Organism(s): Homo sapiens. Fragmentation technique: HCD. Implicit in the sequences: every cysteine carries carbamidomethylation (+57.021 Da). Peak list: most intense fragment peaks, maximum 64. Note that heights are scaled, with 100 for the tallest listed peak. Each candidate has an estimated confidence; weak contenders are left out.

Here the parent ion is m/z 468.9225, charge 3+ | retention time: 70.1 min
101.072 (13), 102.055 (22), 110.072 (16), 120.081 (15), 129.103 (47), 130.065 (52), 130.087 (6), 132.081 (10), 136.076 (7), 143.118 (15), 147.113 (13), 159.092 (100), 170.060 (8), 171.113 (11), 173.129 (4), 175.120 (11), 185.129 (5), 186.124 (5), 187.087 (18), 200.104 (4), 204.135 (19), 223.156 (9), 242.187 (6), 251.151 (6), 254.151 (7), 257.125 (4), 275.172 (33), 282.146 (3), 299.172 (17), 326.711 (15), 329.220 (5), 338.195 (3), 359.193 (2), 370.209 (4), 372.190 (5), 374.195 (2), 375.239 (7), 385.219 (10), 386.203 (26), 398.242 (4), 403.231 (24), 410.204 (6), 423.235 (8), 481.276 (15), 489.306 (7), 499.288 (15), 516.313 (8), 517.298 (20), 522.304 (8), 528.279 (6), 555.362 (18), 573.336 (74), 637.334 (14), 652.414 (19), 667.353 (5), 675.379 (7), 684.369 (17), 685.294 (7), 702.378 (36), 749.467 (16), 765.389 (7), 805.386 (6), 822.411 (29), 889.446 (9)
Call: KLSSTWEGIQAGK (99%)
Mods: none
Elemental formula: C62H101N17O20
Matched intensity: 61%
Source protein: Transaldolase (TALDO1, P37837)
Protein positions: 142-154
Organism: Homo sapiens
Observed mass: 1403.746 Da
Order taken from the database: K1-L2, S4-T5
Assigned peaks: immonium Q 101.07, immonium E 102.06, y1-18 129.10, y1-17 130.09, int GI-28 143.12, y1 147.11, immonium W 159.09, int GI 171.11, y2-18 186.12, int QA 200.10, y2 204.14, b2 242.19, int QAG 257.13, y3 275.17, int GIQ 299.17, b3 329.22, int GIQA 370.21, y4-18 385.22, y4-17 386.20, b4-18 398.24, y4 403.23, a5 489.31, b5-18 499.29, y5 516.31, b5 517.30, y6 573.34, y7-18 684.37, y7 702.38, b8 889.45